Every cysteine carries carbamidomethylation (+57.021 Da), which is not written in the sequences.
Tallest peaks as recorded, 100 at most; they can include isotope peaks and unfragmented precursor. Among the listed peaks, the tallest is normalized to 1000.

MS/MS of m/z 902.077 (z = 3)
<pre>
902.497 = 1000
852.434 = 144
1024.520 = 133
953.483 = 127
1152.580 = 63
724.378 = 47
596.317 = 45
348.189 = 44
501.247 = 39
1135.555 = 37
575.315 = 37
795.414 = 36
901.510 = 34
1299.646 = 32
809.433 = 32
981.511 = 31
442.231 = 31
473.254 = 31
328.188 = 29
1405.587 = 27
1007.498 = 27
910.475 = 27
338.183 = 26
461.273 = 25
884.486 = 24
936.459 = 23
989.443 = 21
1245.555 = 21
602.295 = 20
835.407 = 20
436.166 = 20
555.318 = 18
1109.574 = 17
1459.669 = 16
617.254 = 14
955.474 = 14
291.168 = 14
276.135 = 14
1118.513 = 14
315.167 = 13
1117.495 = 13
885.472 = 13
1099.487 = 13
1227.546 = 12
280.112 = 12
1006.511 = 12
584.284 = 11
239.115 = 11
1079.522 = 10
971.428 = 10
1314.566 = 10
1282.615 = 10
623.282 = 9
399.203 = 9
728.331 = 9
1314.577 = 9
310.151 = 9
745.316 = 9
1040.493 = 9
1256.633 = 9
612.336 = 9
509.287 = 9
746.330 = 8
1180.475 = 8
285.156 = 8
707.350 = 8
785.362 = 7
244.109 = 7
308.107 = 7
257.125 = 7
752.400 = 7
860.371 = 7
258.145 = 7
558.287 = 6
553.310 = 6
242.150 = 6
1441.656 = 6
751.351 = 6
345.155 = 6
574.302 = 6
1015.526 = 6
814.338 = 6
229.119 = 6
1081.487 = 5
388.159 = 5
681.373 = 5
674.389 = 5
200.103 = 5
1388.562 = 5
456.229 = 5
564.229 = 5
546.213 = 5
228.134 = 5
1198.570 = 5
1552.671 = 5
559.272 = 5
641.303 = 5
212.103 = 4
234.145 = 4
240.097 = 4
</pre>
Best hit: SGIGWTGSGGEQQCFQATGAQSK[Carbamyl]YR
Match probability: 90%
Runners-up: none found
Mods: carbamylation on K23
Molecular formula: C113H170N36O40S
Theoretical neutral mass: 2703.2096 Da
Explained intensity: 41%
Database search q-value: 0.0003
Measured neutral mass: 2703.209 Da
Interpreted peaks:
internal-QA	200.103
internal-GIG	228.134
internal-GW	244.109
internal-QQ	257.125
b3	258.145
internal-FQ	276.135
internal-CF-CO	280.112
internal-CF	308.107
b4	315.167
y2	338.183
internal-GWT	345.155
internal-QCF	436.166
a5	473.254
b5	501.247
y3	509.287
internal-QQCF	564.229
a6	574.302
b6-H2O	584.284
y4	596.317
b6	602.295
b7-H2O	641.303
y5-NH3	707.350
y5	724.378
b9-H2O	785.362
y6	795.414
y7-NH3	835.407
y7	852.434
y8-NH3	936.459
y8	953.483
b11-H2O	971.428
b11	989.443
y9-H2O	1006.511
y9-NH3	1007.498
y9	1024.520
b12-H2O	1099.487
b12	1117.495
y10-NH3	1135.555
y10	1152.580
b13-H2O	1227.546
b13	1245.555
y11-NH3	1282.615
y11	1299.646
b14-NH3	1388.562
b14	1405.587
y12	1459.669

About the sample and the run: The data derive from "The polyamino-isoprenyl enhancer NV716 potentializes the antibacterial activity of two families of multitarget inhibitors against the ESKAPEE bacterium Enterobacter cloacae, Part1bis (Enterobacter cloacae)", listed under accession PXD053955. Biological source: Enterobacter cloacae. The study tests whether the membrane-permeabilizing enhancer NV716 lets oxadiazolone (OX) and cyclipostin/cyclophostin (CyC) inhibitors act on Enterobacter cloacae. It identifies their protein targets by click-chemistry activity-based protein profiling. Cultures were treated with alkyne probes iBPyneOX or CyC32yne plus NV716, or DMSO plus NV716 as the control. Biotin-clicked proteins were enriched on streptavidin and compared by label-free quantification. Conditions of this sample: strain: ATCC 23355; material: cell lysate; extract: streptavidin enrichment of click-labelled proteins. Proteolysis was carried out with trypsin. The data come from Q Exactive Plus. Peaks come from MaxQuant's processed lists, in which most multiply charged fragments are given as 1+.